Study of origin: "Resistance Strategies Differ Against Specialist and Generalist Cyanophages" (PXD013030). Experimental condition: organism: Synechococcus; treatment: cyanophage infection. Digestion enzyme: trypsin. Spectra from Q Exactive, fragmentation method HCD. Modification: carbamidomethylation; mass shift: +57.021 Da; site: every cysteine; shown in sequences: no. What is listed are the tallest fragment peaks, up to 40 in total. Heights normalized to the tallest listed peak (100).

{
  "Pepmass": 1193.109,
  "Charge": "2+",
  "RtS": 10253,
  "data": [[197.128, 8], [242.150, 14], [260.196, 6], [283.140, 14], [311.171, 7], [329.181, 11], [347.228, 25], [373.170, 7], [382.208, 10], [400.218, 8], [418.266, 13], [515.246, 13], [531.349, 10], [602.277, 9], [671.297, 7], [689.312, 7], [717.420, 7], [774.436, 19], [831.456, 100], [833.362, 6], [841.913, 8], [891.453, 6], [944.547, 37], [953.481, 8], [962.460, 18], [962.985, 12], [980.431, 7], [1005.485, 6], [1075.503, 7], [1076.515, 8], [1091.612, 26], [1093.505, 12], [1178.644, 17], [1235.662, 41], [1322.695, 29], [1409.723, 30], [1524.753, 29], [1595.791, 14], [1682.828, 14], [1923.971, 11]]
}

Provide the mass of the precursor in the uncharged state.
2384.203 Da, obtained as 2 × (m/z − 1.00728).

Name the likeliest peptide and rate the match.
AFSRAAVSADSSGSFIGGGELASLK (prob. 0.99)

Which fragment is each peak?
{"internal-AAV": 242.15, "y2": 260.20, "internal-AAVS": 329.18, "y3": 347.23, "internal-VSAD": 373.17, "y4": 418.27, "y5": 531.35, "y7": 717.42, "y8": 774.44, "y9": 831.46, "y18++": 841.91, "y19++": 891.45, "y10": 944.55, "y21-H2O++": 953.48, "y11": 1091.61, "y12": 1178.64, "y13": 1235.66, "y14": 1322.70, "y15": 1409.72, "y16": 1524.75, "y17": 1595.79, "y18": 1682.83, "y21": 1923.97}

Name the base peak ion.
The ion y9 gives the peak at m/z 831.456; it corresponds to the last 9 residues (GGGELASLK), charge 1+.

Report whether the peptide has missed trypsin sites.
After R4; 1 in total.

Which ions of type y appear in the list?
y2, y3, y4, y5, y7, y8, y9, y10, y11, y12, y13, y14, y15, y16, y17, y18, y19 and y21.

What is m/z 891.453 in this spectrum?
At m/z 891.453 the ion is y19++, which denotes the last 19 residues (VSADSSGSFIGGGELASLK), charge 2+.